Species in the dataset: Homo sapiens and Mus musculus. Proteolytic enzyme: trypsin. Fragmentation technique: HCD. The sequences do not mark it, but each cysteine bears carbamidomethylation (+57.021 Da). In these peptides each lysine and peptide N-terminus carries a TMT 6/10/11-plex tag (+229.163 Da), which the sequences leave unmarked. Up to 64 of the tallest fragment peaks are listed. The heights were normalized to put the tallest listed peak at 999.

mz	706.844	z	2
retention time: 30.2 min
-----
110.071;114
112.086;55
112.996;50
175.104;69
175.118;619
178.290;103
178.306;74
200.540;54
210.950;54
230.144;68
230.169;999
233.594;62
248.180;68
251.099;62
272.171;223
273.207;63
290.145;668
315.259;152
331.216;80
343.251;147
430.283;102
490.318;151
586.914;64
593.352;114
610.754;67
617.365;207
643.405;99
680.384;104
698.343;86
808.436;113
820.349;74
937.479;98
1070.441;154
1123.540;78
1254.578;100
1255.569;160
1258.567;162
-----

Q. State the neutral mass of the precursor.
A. A neutral mass of 1411.673 Da follows from (m/z − 1.00728) × 2.

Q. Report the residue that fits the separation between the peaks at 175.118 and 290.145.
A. Delta = 115.027; match: aspartate (D) (residue mass 115.027).

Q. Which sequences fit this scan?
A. ISYSQEADDR
Match probability: 0.99

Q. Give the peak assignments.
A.
* 230.169 = tag ion
* 290.145 = y2
* 175.118 = y1
* 1070.441 = y9
* 315.259 = a1
* 343.251 = b1
* 593.352 = b3
* 808.436 = b5
* 680.384 = b4
* 430.283 = b2
* 937.479 = b6
* 1123.540 = b8
* 820.349 = y7
* 251.099 = SY internal
* 112.086 = immonium R-NH3

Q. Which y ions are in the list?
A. y1, y2, y7 and y9.

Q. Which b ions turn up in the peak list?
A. b1, b2, b3, b4, b5, b6 and b8.

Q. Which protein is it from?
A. Alkyldihydroxyacetonephosphate synthase, peroxisomal (AGPS, O00116, Homo sapiens), residues 173 to 182 (shared; other genes: 1).